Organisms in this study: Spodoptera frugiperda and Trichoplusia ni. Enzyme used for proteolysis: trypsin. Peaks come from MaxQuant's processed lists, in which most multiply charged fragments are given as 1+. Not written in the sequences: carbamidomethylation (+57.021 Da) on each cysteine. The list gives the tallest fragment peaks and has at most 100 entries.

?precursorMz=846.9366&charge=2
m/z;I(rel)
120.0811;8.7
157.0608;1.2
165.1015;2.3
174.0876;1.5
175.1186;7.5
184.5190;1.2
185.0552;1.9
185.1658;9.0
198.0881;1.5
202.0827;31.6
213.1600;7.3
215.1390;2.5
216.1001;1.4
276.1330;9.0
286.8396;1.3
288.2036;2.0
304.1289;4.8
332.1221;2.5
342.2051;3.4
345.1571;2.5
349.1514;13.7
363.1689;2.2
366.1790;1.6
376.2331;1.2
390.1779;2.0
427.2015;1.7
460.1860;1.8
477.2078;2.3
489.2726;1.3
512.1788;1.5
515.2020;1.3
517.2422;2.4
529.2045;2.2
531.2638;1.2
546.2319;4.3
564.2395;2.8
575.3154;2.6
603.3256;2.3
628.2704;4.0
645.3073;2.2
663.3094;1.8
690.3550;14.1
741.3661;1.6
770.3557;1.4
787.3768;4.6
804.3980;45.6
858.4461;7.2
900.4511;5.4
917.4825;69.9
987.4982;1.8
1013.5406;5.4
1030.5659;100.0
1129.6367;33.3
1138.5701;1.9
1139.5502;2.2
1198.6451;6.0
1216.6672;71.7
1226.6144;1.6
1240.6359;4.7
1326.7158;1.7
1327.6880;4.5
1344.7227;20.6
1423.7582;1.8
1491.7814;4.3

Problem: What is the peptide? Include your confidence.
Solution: SNFQSVIINSNNSLR
Match probability: 99%

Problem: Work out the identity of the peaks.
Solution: 175.1186 is y1, 288.2036 is y2, 489.2726 is y4, 603.3256 is y5, 690.3550 is y6, 804.3980 is y7, 917.4825 is y8, 1030.5659 is y9, 1129.6367 is y10, 1216.6672 is y11, 1344.7227 is y12, 1491.7814 is y13, 202.0827 is b2, 349.1514 is b3, 477.2078 is b4, 564.2395 is b5, 663.3094 is b6, 787.3768 is y7-NH3, 900.4511 is y8-NH3, 1013.5406 is y9-NH3, 1198.6451 is y11-H2O, 1326.7158 is y12-H2O, 1327.6880 is y12-NH3, 185.0552 is b2-NH3, 332.1221 is b3-NH3, 460.1860 is b4-NH3, 546.2319 is b5-H2O, 645.3073 is b6-H2O, 174.0876 is a2, 185.1658 is internal-VI-CO, 198.0881 is internal-QS-H2O, 213.1600 is internal-VI, 216.1001 is internal-QS, 276.1330 is internal-FQ, 345.1571 is internal-FQS-H2O, 363.1689 is internal-FQS, 390.1779 is internal-NFQ, 120.0811 is immonium F

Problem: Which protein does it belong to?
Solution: LOW QUALITY PROTEIN: GRB10-interacting GYF protein 2-like (LOC113495531, A0A7E5VP23, Trichoplusia ni), residues 508 to 522; it is shared, with other genes numbering 1.